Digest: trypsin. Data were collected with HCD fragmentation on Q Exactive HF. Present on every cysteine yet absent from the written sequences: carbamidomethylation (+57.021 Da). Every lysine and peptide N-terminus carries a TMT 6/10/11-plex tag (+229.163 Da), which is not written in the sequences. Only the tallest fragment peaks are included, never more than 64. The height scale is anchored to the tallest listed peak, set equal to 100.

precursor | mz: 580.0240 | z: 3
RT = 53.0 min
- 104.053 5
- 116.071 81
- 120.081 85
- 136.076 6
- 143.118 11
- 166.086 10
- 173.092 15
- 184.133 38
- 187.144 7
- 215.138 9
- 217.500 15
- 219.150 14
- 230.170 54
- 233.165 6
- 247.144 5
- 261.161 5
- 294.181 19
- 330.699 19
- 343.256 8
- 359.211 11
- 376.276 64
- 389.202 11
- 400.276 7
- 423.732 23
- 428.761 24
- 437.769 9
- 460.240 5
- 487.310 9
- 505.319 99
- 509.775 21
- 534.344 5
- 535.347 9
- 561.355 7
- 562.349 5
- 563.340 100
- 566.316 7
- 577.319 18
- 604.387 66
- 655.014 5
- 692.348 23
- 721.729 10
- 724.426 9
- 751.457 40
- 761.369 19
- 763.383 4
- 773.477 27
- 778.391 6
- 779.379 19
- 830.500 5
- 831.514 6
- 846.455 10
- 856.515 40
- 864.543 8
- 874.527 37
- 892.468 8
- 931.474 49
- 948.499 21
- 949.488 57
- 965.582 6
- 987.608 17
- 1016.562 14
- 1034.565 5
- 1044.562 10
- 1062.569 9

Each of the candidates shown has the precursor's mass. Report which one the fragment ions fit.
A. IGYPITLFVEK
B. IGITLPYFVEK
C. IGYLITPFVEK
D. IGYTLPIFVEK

A, i.e. IGYPITLFVEK.

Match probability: 99%
Ions assigned: imm. F 120.081, imm. Y 136.076, internal-IT-CO 187.144, internal-IT 215.138, internal-FV-CO 219.150, cleaved tag 230.170, internal-LF-CO 233.165, internal-FV 247.144, internal-LF 261.161, y3-NH3 2+ 294.181, b1 343.256, y1 376.276, b2 400.276, y2-H2O 487.310, y2 505.319, a3 535.347, b3 563.340, y3 604.387, y4 751.457, b5 773.477, b6-H2O 856.515, y5 864.543, b6 874.527, y6 965.582, b7 987.608